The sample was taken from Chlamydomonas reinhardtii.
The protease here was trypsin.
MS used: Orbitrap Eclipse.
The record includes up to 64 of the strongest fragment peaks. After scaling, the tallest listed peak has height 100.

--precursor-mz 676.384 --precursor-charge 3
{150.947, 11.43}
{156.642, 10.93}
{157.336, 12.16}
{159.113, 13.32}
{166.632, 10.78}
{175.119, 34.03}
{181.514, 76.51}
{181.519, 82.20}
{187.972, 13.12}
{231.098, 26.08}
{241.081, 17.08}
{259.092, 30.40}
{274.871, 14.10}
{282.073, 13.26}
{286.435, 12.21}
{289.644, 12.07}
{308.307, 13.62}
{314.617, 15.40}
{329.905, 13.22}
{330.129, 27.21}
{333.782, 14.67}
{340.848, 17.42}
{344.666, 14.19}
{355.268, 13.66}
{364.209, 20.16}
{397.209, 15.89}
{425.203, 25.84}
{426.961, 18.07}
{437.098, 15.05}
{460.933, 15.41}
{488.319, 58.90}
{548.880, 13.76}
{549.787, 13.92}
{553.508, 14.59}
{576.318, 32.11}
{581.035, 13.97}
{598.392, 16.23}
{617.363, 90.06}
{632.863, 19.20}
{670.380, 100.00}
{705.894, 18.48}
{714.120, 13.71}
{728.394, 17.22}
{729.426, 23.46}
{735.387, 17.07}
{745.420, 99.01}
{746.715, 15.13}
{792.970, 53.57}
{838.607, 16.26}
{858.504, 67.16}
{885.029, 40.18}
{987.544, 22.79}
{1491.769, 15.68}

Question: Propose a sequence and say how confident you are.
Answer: EEALKLKDLELQESLIR (confidence 99%)

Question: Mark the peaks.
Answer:
175.119 y1
231.098 a2
241.081 b2-H2O
259.092 b2
330.129 b3
355.268 int(LKL)
364.209 y6-H2O++
425.203 b4-H2O
488.319 y4
576.318 b10-H2O++
617.363 y5
632.863 b11-H2O++
670.380 prec-H2O+++
705.894 b12++
728.394 y6-NH3
745.420 y6
792.970 y13++
858.504 y7
885.029 y15++
987.544 y8

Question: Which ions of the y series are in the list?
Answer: y1, y4, y5, y6, y7, y8, y13 and y15.